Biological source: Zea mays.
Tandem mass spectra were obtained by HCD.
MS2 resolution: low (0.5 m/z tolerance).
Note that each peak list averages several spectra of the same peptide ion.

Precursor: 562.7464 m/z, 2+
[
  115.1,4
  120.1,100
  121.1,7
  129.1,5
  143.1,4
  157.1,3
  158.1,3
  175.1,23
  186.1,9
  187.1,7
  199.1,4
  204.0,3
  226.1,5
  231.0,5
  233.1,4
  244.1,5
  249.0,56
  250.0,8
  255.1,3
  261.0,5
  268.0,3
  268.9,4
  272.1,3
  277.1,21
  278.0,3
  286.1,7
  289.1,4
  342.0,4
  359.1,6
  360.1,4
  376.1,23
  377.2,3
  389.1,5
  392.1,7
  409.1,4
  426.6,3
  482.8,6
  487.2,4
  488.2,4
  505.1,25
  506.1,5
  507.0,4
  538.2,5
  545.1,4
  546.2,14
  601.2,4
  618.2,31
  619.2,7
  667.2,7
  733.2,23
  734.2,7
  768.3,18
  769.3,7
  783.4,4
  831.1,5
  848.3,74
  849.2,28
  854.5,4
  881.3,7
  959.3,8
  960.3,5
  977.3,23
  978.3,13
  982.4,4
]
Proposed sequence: FEDDLESNR
Estimated probability: 0.99
Elemental formula: C46H69N13O20; Theoretical neutral mass: 1123.4782 Da; Backbone bonds with an ion: 8 of 8; Stretches of unproven order: none
Peaks accounted for:
- 157.1: y1-H2O
- 175.1: y1
- 249.0: a2
- 272.1: y2-NH3
- 277.1: b2
- 289.1: y2
- 359.1: y3-NH3
- 376.1: y3
- 377.2: y3 isotope
- 392.1: b3
- 487.2: y4-H2O
- 488.2: y4-NH3
- 505.1: y4
- 506.1: y4 isotope
- 601.2: y5-NH3
- 618.2: y5
- 619.2: y5 isotope
- 733.2: y6
- 734.2: y6 isotope
- 848.3: y7
- 849.2: y7 isotope
- 959.3: y8-H2O
- 977.3: y8
- 978.3: y8 isotope